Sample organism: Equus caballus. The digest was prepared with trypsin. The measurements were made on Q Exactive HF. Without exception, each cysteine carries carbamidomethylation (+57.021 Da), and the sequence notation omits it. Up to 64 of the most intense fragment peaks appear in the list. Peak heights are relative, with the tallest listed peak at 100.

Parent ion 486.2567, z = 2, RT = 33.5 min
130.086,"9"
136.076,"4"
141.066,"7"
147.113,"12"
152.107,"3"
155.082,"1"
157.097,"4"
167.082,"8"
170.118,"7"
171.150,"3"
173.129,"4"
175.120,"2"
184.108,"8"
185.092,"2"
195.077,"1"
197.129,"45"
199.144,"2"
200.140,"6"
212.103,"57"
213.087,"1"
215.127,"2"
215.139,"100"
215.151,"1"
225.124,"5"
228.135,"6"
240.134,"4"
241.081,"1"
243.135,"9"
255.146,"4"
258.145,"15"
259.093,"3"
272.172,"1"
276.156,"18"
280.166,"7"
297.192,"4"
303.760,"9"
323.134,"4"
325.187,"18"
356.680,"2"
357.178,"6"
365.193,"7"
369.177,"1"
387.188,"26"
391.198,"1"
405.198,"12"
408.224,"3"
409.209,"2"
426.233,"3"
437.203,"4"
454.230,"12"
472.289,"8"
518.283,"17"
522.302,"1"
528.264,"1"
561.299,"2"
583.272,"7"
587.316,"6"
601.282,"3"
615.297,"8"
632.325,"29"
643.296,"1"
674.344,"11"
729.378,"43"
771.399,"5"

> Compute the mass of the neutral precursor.
970.499 Da, which is the difference m/z − 1.00728 multiplied by 2.

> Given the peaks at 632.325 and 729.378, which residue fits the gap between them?
The gap amounts to 97.053; the matching residue is proline (P) at residue mass 97.053.

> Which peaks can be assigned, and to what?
{"130.086": "y1-NH3", "147.113": "y1", "184.108": "internal-PN-CO", "200.140": "internal-NI-CO", "212.103": "internal-PN", "215.139": "a2", "225.124": "b2-H2O", "228.135": "internal-NI", "241.081": "internal-EE-H2O", "243.135": "b2", "258.145": "y2-H2O", "259.093": "internal-EE", "276.156": "y2", "325.187": "internal-LPN", "356.680": "y6-NH3(2+)", "357.178": "internal-NIE", "365.193": "y6(2+)", "387.188": "y3-H2O", "405.198": "y3", "426.233": "a4", "437.203": "b4-NH3", "454.230": "b4", "518.283": "y4", "583.272": "internal-PNIEE", "615.297": "y5-NH3", "632.325": "y5", "729.378": "y6"}

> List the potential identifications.
ELPNIEEK
ID confidence: very strong, 99%
Close rivals: nothing close

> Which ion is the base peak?
Peak m/z 215.139 -> a2: the first 2 residues (EL), charge 1+, minus CO.

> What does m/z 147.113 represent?
The ion y1 gives the peak at m/z 147.113; it corresponds to the last residue (K), charge 1+.

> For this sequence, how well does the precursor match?
The mass error is +1.8 ppm, as the calculated m/z is 486.2558.